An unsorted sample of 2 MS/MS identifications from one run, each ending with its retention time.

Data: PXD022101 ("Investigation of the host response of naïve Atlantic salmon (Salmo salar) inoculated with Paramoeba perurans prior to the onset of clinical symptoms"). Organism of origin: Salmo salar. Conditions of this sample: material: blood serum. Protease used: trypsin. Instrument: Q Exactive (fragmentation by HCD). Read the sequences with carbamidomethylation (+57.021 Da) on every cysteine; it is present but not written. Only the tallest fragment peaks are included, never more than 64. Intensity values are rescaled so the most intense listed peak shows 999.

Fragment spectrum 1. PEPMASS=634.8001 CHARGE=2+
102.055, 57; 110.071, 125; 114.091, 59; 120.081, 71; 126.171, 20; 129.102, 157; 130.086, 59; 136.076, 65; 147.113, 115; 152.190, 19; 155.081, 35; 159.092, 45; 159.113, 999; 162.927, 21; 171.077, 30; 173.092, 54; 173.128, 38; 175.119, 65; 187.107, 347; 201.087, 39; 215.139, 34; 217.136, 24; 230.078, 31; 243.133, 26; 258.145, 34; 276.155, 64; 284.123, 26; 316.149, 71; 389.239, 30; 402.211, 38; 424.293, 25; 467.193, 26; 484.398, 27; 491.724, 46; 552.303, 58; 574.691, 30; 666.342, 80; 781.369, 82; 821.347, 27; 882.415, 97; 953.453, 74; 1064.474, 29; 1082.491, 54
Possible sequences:
#1 SVEATN[Deamidated]NYLEK, 95%
Marked peaks: 102.06 immonium E, 129.10 y1-H2O, 130.09 y1-NH3, 136.08 immonium Y, 147.11 y1, 155.08 AT-H2O internal, 159.11 a2, 173.09 AT internal, 187.11 b2, 201.09 EA internal, 215.14 LE-CO internal, 230.08 N[Deamidated]N internal, 243.13 LE internal, 258.15 y2-H2O, 276.16 y2, 316.15 b3, 389.24 y3, 552.30 y4, 666.34 y5, 781.37 y6, 882.42 y7, 953.45 y8, 1064.47 y9-H2O, 1082.49 y9
Elution time: 21.1 minutes

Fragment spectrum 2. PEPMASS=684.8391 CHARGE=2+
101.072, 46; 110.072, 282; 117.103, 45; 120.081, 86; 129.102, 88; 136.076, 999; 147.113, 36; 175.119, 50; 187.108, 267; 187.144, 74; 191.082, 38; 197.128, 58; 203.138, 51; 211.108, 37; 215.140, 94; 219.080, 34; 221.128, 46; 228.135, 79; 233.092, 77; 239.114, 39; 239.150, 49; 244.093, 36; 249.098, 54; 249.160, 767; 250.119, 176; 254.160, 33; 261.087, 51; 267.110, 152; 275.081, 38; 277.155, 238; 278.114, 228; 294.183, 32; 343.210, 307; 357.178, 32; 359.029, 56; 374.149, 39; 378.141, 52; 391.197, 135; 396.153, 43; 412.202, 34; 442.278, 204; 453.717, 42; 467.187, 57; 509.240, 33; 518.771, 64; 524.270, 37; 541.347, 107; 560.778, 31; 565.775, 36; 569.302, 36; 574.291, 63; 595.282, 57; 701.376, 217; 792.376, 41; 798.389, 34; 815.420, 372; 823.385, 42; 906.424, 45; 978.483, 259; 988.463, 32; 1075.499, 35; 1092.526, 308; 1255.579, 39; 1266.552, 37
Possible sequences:
#1 LYNYNCVVRPA, 99%
Marked peaks: 136.08 immonium Y, 187.11 y2, 249.16 a2, 250.12 YN-CO internal, 254.16 RP internal, 275.08 NC internal, 277.16 b2, 278.11 YN internal, 343.21 y3, 374.15 NCV internal, 391.20 b3, 442.28 y4, 541.35 y5, 701.38 y6, 798.39 y7-NH3, 815.42 y7, 978.48 y8, 1075.50 y9-NH3, 1092.53 y9, 1255.58 y10
Elution time: 28.7 minutes